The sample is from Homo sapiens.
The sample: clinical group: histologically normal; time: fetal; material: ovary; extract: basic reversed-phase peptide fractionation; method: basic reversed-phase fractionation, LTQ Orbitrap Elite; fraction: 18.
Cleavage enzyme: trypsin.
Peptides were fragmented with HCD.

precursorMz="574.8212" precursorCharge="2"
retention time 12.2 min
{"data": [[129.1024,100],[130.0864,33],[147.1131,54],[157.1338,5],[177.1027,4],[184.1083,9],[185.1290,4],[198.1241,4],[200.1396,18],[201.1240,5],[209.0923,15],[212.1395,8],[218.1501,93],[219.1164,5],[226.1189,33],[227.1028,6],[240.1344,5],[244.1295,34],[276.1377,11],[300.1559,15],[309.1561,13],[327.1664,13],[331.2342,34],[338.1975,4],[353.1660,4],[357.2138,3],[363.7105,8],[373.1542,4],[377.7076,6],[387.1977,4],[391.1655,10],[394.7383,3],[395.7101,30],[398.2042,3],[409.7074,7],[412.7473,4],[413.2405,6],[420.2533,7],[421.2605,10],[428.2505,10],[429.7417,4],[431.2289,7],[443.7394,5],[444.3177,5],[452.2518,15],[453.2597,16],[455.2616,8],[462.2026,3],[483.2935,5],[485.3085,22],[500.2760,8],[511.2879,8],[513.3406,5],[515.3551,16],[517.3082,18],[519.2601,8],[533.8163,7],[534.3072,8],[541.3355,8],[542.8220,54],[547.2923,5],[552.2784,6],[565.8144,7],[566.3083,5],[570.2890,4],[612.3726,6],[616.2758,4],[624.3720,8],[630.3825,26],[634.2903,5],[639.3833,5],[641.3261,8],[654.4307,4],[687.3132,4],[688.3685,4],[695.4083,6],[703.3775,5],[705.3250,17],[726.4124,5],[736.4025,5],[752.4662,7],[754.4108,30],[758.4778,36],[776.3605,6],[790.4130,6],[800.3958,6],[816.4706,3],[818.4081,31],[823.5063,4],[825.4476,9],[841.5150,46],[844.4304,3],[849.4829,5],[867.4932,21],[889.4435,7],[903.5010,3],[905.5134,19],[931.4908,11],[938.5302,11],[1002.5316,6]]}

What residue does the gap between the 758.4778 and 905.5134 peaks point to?
The separation is 147.0356, consistent with methionine (M) with oxidation at residue mass 147.0354.

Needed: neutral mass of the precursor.
The m/z less the proton mass (1.00728), all multiplied by 2, is 1147.628 Da.

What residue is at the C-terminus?
Lysine (K).

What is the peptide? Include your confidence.
DKM[Oxidation]KDAIIAK
Probability: 99%
Other candidates: none found

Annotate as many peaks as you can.
129.1024: y(1)-H2O
218.1501: y(2)
147.1131: y(1)
542.8220: parent-CH4SO²⁺
841.5150: y(8)-CH4SO
758.4778: y(7)
331.2342: y(3)
244.1295: b(2)
130.0864: y(1)-NH3
226.1189: b(2)-H2O
818.4081: b(7)
754.4108: b(7)-CH4SO
630.3825: y(6)
485.3085: y(9)-CH4SO²⁺
867.4932: b(8)-CH4SO
905.5134: y(8)
517.3082: y(9)²⁺
200.1396: y(2)-H2O
705.3250: b(6)
515.3551: y(5)
453.2597: y(8)²⁺
300.1559: internal DAI
327.1664: b(3)-CH4SO
931.4908: b(8)
938.5302: b(9)-CH4SO
276.1377: internal KM[Oxidation]
421.2605: y(8)-CH4SO²⁺
391.1655: b(3)
428.2505: internal KDAI
519.2601: b(4)
641.3261: b(6)-CH4SO
455.2616: b(4)-CH4SO
409.7074: b(7)²⁺
565.8144: parent-H2O²⁺
413.2405: internal DAII
227.1028: b(2)-NH3
790.4130: a(7)
612.3726: y(6)-H2O
1002.5316: b(9)
800.3958: b(7)-H2O
444.3177: y(4)
566.3083: parent-NH3²⁺
157.1338: internal AI-CO
201.1240: y(2)-NH3
634.2903: b(5)
185.1290: internal AI
570.2890: b(5)-CH4SO
616.2758: b(5)-H2O
687.3132: b(6)-H2O
373.1542: b(3)-H2O
353.1660: b(6)²⁺
462.2026: internal M[Oxidation]KDA
903.5010: a(8)